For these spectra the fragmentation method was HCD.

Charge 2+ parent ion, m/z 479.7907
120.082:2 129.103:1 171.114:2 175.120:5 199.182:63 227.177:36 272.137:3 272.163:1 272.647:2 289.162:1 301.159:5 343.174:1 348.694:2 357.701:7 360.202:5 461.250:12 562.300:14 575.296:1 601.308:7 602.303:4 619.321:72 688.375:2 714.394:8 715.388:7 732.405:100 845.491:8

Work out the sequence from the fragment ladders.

The precursor m/z of 479.7907 at charge 2+ translates to a neutral mass of 957.567 Da.

Beginning at water plus a proton (19.018), read the y ions from the C-terminus:
y1 175.120: +156.102 = R
y2 289.162: +114.042 = N
y3 360.202: +71.040 = A
y4 461.250: +101.048 = T
y5 562.300: +101.050 = T
y6 619.321: +57.021 = G
y7 732.405: +113.084 = L/I
y8 845.491: +113.086 = L/I
Delta (MH+ - last y): 113.08 = L/I

The peptide that matches is LLLGTTANR, with a calculated mass of 957.561 Da. The ladders do not distinguish L from I.

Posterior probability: 99%
Ion assignments: 175.120 = y(1)+, 289.162 = y(2)+, 360.202 = y(3)+, 461.250 = y(4)+, 562.300 = y(5)+, 619.321 = y(6)+, 732.405 = y(7)+, 845.491 = y(8)+, 227.177 = b(2)+, 272.137 = y(2)-NH3+, 343.174 = y(3)-NH3+, 272.647 = y(5)-H2O++, 601.308 = y(6)-H2O+, 301.159 = y(6)-H2O++, 714.394 = y(7)-H2O+, 357.701 = y(7)-H2O++, 199.182 = a(2)+, 171.114 = internal LG, 272.163 = internal LGT